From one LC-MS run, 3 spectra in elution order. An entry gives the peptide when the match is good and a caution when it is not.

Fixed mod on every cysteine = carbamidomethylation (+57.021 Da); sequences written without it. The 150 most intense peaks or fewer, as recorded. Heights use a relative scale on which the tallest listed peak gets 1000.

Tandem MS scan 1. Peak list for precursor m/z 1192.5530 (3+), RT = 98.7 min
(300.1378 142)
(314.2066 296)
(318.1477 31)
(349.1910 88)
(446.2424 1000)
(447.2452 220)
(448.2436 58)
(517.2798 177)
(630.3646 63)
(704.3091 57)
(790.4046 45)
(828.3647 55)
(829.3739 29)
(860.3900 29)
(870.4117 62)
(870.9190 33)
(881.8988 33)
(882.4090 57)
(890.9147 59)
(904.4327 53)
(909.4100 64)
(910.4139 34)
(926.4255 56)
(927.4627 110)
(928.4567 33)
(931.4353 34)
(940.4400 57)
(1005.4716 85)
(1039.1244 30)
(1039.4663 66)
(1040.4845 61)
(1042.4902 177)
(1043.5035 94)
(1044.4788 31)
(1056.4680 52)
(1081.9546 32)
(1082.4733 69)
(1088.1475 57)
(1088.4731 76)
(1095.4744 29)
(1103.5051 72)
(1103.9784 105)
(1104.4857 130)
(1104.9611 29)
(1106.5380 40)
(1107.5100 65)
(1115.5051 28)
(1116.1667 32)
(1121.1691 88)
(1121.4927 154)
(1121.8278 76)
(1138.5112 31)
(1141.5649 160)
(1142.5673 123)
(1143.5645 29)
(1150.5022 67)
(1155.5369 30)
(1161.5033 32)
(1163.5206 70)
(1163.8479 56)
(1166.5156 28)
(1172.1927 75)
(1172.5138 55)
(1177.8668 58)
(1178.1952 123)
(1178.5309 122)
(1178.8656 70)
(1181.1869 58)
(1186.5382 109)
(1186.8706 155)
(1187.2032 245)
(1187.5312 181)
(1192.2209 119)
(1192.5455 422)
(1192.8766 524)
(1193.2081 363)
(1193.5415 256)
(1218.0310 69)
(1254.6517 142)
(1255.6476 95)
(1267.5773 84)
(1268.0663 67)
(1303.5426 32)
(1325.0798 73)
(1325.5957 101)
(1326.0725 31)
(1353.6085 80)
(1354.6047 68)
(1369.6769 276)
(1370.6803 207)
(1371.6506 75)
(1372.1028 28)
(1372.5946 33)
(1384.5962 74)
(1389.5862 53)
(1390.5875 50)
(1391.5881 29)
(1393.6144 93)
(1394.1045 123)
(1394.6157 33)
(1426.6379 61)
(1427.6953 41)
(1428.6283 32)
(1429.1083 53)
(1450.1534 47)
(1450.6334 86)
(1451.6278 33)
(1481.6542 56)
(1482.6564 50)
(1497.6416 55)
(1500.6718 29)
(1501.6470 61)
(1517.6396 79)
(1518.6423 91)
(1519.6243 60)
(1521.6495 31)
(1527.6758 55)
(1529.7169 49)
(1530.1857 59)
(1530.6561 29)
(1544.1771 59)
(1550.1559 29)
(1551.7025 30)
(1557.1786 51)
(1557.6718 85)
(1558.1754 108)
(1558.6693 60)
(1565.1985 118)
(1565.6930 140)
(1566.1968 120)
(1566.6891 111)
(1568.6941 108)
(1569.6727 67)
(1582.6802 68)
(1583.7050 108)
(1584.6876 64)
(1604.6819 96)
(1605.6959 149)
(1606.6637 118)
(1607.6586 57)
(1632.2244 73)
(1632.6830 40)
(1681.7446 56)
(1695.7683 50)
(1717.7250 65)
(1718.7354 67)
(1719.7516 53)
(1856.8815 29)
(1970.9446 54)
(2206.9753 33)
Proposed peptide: TIVFNTNHDVLDGTETVISGASCTTNCLAPMAK, carrying a potassium ion in place of a proton (+37.956 Da) at an undetermined site
Assignment confidence: 90%
Species: Streptococcus mutans
Peaks accounted for: 349.1910 = y3; 446.2424 = y4; 517.2798 = y5; 630.3646 = y6; 904.4327 = y8; 1005.4716 = y9; 1106.5380 = y10; 1353.6085 = y12; 1481.6542 = y14; 1568.6941 = y15; 1681.7446 = y16; 890.9147 = y17++; 2206.9753 = y21; 1103.9784 = y21++; 1161.5033 = y22++; 1218.0310 = y23++; 1267.5773 = y24++; 1325.0798 = y25++; 1450.6334 = y27++; 1088.1475 = y30+++; 1121.1691 = y31+++; 314.2066 = b3; 790.4046 = b7; 927.4627 = b8; 1042.4902 = b9; 1141.5649 = b10; 1254.6517 = b11; 1369.6769 = b12; 1155.5369 = b22++; 1393.6144 = b26++; 1530.1857 = b28++; 704.3091 = y13-NH3++; 882.4090 = y17-NH3++; 1095.4744 = y21-NH3++; 1039.4663 = b19-NH3++; 1103.5051 = b21-NH3++; 1384.5962 = b26-H2O++; 1521.6495 = b28-NH3++; 1557.1786 = b29-NH3++; 1605.6959 = b30-NH3++; 1186.5382 = precursor-H2O+++; 1192.5455 = precursor+++; 300.1378 = internal-APM; 447.2452 = y4 isotope; 1088.4731 = y30+++ isotope; 1104.4857 = y21++ isotope; 1142.5673 = b10 isotope; 1143.5645 = b10 2nd isotope; 1186.8706 = precursor-H2O+++ isotope; 1187.2032 = precursor-H2O+++ 2nd isotope; 1187.5312 = precursor-H2O+++ 3rd isotope; 1192.8766 = precursor+++ isotope; 1193.2081 = precursor+++ 2nd isotope; 1193.5415 = precursor+++ 3rd isotope; 1255.6476 = b11 isotope; 1354.6047 = y12 isotope; 1370.6803 = b12 isotope; 1394.1045 = b26++ isotope; 1394.6157 = b26++ 2nd isotope; 1482.6564 = y14 isotope; 1557.6718 = b29-NH3++ isotope; 1558.1754 = b29-NH3++ 2nd isotope; 1558.6693 = b29-NH3++ 3rd isotope

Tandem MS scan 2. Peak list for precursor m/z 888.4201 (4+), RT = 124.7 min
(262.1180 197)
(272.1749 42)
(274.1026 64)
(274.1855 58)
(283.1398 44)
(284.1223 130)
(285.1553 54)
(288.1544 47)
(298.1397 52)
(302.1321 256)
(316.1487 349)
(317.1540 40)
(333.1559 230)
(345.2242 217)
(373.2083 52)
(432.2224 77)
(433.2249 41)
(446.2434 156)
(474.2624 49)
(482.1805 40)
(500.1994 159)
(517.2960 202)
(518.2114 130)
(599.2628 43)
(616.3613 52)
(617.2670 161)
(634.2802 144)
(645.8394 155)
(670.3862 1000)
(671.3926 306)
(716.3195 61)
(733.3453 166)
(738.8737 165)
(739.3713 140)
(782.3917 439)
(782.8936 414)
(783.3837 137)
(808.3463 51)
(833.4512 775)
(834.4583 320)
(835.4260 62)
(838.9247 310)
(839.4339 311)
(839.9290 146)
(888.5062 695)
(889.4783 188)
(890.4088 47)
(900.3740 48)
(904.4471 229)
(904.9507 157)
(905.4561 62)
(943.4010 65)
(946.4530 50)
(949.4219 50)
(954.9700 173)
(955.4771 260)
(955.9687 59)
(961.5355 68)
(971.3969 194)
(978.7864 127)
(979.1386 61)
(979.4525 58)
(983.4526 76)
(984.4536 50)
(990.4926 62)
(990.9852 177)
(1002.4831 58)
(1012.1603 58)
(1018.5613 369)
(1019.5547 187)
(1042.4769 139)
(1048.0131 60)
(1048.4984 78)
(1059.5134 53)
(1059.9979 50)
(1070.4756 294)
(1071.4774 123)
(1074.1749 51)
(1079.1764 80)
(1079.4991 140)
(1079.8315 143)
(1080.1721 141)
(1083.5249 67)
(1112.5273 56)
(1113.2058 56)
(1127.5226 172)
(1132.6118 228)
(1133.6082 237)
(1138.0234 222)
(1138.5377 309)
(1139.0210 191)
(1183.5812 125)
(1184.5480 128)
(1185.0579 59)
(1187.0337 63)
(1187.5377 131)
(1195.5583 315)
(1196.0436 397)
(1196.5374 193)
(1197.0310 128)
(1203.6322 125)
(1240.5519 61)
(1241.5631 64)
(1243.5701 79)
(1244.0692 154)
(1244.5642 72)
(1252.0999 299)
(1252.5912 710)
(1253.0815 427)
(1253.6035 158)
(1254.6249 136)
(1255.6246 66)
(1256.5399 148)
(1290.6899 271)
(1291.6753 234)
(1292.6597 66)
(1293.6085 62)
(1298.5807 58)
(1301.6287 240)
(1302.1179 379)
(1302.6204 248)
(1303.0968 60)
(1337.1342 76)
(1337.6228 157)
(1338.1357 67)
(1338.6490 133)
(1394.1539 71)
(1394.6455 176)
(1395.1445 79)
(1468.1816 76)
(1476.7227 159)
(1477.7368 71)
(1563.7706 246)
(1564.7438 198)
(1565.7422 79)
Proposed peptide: SEVSDVFNAVIDGTDATMLSGESANGKYPVEAVR and a sodium ion in place of a proton (+21.982 Da), position not fixed by the fragments
Assignment confidence: 90%
Species: Streptococcus mutans
Peaks accounted for: 274.1855 = y2; 345.2242 = y3; 474.2624 = y4; 670.3862 = y6; 833.4512 = y7; 961.5355 = y8; 1018.5613 = y9; 1132.6118 = y10; 1203.6322 = y11; 1290.6899 = y12; 645.8394 = y12++; 1476.7227 = y14; 738.8737 = y14++; 1563.7706 = y15; 782.3917 = y15++; 838.9247 = y16++; 904.4471 = y17++; 954.9700 = y18++; 990.4926 = y19++; 1048.0131 = y20++; 1195.5583 = y23++; 1252.0999 = y24++; 1301.6287 = y25++; 1337.1342 = y26++; 1394.1539 = y27++; 978.7864 = y28+++; 1079.1764 = y31+++; 316.1487 = b3; 518.2114 = b5; 617.2670 = b6; 949.4219 = b9; 1048.4984 = b10; 1298.5807 = b12; 946.4530 = y18-NH3++; 1187.0337 = y23-NH3++; 1243.5701 = y24-NH3++; 298.1397 = b3-H2O; 500.1994 = b5-H2O; 599.2628 = b6-H2O; 1337.6228 = b13-H2O; 288.1544 = a3; 262.1180 = internal-FN; 274.1026 = internal-GTD; 284.1223 = internal-VSD-H2O; 285.1553 = internal-NAV; 302.1321 = internal-VSD; 333.1559 = internal-FNA; 432.2224 = internal-VFNA; 317.1540 = b3 isotope; 433.2249 = internal-VFNA isotope; 671.3926 = y6 isotope; 739.3713 = y14++ isotope; 782.8936 = y15++ isotope; 834.4583 = y7 isotope; 839.4339 = y16++ isotope; 839.9290 = y16++ 2nd isotope; 904.9507 = y17++ isotope; 905.4561 = y17++ 2nd isotope; 955.4771 = y18++ isotope; 1133.6082 = y10 isotope; 1187.5377 = y23-NH3++ isotope; 1244.0692 = y24-NH3++ isotope; 1244.5642 = y24-NH3++ 2nd isotope; 1252.5912 = y24++ isotope; 1394.6455 = y27++ isotope; 1395.1445 = y27++ 2nd isotope; 1477.7368 = y14 isotope

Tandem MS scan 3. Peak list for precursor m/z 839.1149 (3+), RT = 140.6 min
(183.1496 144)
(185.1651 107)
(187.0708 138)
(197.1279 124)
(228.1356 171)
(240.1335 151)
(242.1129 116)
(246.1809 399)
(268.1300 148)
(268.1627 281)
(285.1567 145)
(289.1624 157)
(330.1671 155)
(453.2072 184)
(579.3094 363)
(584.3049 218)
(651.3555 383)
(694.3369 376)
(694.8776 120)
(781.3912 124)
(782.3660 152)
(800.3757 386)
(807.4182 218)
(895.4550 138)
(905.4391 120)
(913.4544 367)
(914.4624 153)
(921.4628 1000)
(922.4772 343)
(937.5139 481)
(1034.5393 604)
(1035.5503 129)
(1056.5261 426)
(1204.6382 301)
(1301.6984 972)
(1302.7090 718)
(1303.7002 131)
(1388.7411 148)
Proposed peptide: Q[+0.9840]GVQGITDLITSPGLINLDFADVK
Assignment confidence: 45%
Other candidates: QGVQ[+0.9840]GITDLITSPGLINLDFADVK, 45%
Species: Streptococcus mutans
Peaks accounted for (first sequence): 246.1809 = y2; 579.3094 = y5; 694.3369 = y6; 807.4182 = y7; 921.4628 = y8; 1034.5393 = y9; 1204.6382 = y11; 1301.6984 = y12; 651.3555 = y12++; 1388.7411 = y13; 694.8776 = y13++; 187.0708 = b2; 584.3049 = b6; 800.3757 = b8; 913.4544 = b9; 268.1300 = b3-H2O; 453.2072 = b5-H2O; 782.3660 = b8-H2O; 895.4550 = b9-H2O; 242.1129 = internal-SPG; 268.1627 = internal-PGL; 285.1567 = internal-GVQ; 330.1671 = internal-ITD; 914.4624 = b9 isotope; 1035.5503 = y9 isotope; 1302.7090 = y12 isotope

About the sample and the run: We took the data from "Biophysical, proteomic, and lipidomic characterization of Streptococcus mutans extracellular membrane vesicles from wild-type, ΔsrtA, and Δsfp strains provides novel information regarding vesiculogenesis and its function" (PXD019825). The sample was taken from Streptococcus mutans serotype C. Bligh and Dyer protein extraction, trypsin/Lys-C digestion, nanoLC on C18 with a 260 min gradient, Q Exactive HF Orbitrap, label-free, data-dependent acquisition. Conditions of this sample: material: cytoplasmic membrane; medium: Terleckyj defined medium; genotype: srtA deletion. Protein cleavage by trypsin. Measurements were performed with Q Exactive HF as the instrument.